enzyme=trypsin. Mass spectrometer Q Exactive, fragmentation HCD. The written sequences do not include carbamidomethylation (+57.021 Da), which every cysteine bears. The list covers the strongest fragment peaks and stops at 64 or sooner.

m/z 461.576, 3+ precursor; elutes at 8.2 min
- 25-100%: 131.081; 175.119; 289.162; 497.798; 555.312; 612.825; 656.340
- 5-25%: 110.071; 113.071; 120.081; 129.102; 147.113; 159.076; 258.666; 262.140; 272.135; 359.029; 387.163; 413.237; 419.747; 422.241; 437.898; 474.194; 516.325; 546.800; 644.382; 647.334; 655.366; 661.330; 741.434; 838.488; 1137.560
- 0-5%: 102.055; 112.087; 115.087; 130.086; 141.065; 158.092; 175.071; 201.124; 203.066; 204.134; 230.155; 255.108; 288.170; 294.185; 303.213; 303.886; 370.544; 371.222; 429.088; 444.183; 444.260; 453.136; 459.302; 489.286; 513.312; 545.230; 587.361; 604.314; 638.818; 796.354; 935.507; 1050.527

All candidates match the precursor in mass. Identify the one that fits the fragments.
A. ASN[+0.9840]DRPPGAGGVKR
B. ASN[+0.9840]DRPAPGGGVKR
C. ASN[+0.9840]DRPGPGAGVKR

A

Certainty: confident
Explained peaks: {"y1": 175.119, "y2": 303.213, "y4": 459.302, "y4++": 230.155, "y5": 516.325, "y5++": 258.666, "y6": 587.361, "y6++": 294.185, "y7": 644.382, "y8": 741.434, "y8++": 371.222, "y9": 838.488, "y9++": 419.747, "y10++": 497.798, "y11++": 555.312, "y11+++": 370.544, "y12++": 612.825, "y13++": 656.340, "y13+++": 437.898, "b2": 159.076, "b5": 545.230, "b8": 796.354, "y1-NH3": 158.092, "y10-NH3++": 489.286, "y11-NH3++": 546.800, "y12-NH3++": 604.314, "y13-H2O++": 647.334, "b2-H2O": 141.065, "a2": 131.081, "internal SN[+0.9840]-CO": 175.071, "internal SN[+0.9840]": 203.066, "internal DR": 272.135, "internal N[+0.9840]DR": 387.163, "internal SN[+0.9840]DR": 474.194, "Imm-R-NH3": 112.087}